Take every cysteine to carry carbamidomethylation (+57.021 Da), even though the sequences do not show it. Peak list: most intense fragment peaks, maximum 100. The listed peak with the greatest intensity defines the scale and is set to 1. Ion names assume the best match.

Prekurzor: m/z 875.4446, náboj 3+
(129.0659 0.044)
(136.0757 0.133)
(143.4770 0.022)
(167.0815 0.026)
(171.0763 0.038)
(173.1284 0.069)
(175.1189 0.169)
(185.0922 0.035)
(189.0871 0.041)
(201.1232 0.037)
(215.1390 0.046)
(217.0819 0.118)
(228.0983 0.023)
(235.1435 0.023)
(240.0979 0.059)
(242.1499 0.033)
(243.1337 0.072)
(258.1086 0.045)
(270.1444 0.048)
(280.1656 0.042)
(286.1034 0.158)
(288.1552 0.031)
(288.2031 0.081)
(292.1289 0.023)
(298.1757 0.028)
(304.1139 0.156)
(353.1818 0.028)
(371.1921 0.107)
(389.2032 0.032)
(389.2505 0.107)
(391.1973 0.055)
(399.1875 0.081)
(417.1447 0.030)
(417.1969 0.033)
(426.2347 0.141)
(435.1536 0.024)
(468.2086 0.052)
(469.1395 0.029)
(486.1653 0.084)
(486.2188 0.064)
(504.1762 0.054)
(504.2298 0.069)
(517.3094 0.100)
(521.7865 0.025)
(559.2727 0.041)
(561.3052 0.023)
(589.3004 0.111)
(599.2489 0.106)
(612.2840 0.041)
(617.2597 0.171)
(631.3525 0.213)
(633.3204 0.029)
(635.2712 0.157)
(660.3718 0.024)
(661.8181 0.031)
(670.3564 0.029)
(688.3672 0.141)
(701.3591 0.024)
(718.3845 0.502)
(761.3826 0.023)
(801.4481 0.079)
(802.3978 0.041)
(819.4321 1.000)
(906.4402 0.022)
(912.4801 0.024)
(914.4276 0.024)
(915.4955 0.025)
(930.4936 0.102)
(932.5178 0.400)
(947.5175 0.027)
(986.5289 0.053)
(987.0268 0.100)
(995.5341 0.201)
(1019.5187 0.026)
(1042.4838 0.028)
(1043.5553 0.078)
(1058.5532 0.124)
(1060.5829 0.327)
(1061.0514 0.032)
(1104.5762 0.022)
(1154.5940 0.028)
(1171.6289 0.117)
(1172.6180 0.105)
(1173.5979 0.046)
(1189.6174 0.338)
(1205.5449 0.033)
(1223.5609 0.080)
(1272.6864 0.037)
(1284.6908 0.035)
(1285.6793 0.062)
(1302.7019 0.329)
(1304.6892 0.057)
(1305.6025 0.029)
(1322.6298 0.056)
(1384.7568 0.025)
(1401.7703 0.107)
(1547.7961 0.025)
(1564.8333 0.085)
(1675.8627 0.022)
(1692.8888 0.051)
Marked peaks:
819.4321 y(7)
718.3845 y(6)
932.5178 y(8)
1189.6174 y(10)
1302.7019 y(11)
1060.5829 y(9)
631.3525 y(5)
995.5341 y(17)++
617.2597 b(6)-H2O
175.1189 y(1)
286.1034 b(3)-H2O
635.2712 b(6)
304.1139 b(3)
426.2347 int PSIQ
688.3672 int PSIQYV
136.0757 imm. Y
217.0819 b(2)
589.3004 int PSIQY
371.1921 int LEQ
389.2505 y(3)
1401.7703 y(12)
517.3094 y(4)
987.0268 y(17)-NH3++
1564.8333 y(13)
288.2031 y(2)
399.1875 b(4)-H2O
1223.5609 b(11)
1043.5553 y(9)-NH3
243.1337 int LE
173.1284 int SL-CO
504.2298 b(5)
486.2188 b(5)-H2O
1285.6793 y(11)-NH3
240.0979 int EQ-H2O
1322.6298 b(12)
391.1973 int QYV
986.5289 y(17)-H2O++
1692.8888 y(14)
270.1444 int SLS-H2O
215.1390 int LT
258.1086 int EQ
280.1656 int PSI-H2O
802.3978 y(7)-NH3
189.0871 a(2)
201.1232 int SL
185.0922 int PS
1284.6908 y(11)-H2O
242.1499 int IQ
1205.5449 b(11)-H2O
417.1969 b(4)
1061.0514 y(18)++
389.2032 a(4)
288.1552 int SLS
1305.6025 b(12)-NH3
353.1818 int LEQ-H2O
298.1757 int PSI
1042.4838 b(10)-H2O
167.0815 int PS-H2O
915.4955 y(8)-NH3
521.7865 y(9)-H2O++
1547.7961 y(13)-NH3
914.4276 b(9)-H2O
701.3591 y(6)-NH3
292.1289 int QY
1104.5762 y(19)++
1675.8627 y(14)-NH3
Call: TDSLSMPSIQYVLEQLTSNQTLR
Estimated confidence: secure, 99%
Modifications: none
Calculated monoisotopic mass: 2623.3163 Da
Mass error: -1.7 ppm
Intensity explained: 82%
Bond coverage: 19 of 22
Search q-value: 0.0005
Protein's organism: Caenorhabditis elegans
Precursor neutral mass: 2623.312 Da
Order not shown by the fragments: T1-D2, P7-I9

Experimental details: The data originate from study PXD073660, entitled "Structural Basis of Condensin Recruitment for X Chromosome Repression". This sample is of Caenorhabditis elegans origin. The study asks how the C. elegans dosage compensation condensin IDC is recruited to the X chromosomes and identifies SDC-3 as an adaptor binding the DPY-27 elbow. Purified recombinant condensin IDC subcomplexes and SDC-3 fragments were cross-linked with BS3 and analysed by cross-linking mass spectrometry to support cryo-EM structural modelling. Digestion protease: trypsin. What were the spectra measured on? Orbitrap Ascend.